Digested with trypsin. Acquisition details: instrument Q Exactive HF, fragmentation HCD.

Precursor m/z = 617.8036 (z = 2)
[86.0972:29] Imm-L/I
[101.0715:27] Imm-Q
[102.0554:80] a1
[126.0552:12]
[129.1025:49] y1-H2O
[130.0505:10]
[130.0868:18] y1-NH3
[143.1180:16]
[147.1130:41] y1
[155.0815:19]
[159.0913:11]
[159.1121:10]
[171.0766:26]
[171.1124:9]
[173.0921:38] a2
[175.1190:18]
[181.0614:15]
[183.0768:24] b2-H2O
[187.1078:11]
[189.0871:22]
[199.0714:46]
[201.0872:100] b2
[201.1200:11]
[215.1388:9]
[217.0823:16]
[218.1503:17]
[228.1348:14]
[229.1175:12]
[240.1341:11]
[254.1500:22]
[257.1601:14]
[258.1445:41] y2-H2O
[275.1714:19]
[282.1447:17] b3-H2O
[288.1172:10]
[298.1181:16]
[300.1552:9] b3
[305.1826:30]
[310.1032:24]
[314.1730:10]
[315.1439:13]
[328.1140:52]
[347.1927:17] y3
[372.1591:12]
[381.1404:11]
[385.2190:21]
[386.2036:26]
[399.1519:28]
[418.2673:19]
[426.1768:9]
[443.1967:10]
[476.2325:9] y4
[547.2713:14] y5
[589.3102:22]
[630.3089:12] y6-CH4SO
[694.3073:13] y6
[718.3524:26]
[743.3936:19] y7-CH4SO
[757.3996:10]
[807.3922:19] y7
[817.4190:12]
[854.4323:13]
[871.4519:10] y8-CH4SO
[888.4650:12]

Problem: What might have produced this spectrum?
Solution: EAVQLM[Oxidation]AEAEK (prob. 99%)

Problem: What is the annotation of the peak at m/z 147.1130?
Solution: The identity of the m/z 147.1130 peak is y1: the last residue (K), charge 1+.